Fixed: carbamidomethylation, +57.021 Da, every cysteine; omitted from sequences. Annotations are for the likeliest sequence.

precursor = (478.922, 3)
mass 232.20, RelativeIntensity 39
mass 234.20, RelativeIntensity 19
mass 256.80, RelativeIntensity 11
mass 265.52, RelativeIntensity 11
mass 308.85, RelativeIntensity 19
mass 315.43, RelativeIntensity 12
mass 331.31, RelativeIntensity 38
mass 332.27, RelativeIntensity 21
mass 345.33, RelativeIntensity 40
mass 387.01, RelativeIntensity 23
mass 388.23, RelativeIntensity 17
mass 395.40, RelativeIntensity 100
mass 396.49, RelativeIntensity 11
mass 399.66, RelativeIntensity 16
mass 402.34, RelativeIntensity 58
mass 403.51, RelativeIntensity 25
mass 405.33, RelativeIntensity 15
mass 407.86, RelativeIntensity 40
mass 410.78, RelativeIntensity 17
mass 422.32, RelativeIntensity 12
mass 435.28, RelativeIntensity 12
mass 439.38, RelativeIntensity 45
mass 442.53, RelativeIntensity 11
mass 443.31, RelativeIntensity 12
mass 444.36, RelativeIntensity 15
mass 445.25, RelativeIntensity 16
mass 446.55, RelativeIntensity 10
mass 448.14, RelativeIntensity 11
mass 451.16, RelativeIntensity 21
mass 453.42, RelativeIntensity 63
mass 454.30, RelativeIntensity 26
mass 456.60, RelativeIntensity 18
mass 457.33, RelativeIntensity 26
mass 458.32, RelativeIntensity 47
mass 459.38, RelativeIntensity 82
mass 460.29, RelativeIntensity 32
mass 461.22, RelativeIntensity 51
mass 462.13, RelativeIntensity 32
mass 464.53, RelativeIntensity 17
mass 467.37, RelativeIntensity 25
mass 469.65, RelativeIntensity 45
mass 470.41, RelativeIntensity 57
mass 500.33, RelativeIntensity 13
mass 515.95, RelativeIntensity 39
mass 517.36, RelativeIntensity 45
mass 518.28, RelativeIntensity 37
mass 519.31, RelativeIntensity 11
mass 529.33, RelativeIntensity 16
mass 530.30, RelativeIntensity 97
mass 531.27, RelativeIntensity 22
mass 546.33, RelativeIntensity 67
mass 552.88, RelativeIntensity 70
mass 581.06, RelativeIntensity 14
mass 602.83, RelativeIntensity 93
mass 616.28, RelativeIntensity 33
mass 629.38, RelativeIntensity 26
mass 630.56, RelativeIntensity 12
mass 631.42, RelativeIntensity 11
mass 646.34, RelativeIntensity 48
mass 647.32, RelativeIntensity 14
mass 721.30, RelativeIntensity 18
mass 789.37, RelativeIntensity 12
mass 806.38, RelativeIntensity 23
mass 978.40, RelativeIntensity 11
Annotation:
ion	m/z
y3+	331.31
y4+	402.34
y5+	530.30
y6+	629.38
y6++	315.43
y7+	789.37
y7++	395.40
y8++	459.38
y9++	515.95
y11++	616.28
b4+	405.33
b6+	646.34
b7+	806.38
b8++	453.42
b9++	517.36
b10++	552.88
b5-H2O+	500.33
b8-H2O++	444.36
y5+ iso1	531.27
y6+ iso1	630.56
b6+ iso1	647.32
Best hit: FGSILQCVQAGVR (firm)
Modified residues: only the fixed ones | Cleavages seen: 8 of 12 | Measured neutral mass: 1433.744 Da | Order taken from the database: F1-G2, S3-I4, G11-R13

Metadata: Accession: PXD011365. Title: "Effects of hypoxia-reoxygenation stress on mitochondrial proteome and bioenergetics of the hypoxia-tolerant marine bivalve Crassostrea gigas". Source organism: Magallana gigas. Recorded for this sample: material: gill mitochondria; extract: phosphoprotein-enriched mitochondrial proteins. Digested with trypsin. The fragment scans are low resolution (about ±0.5 m/z).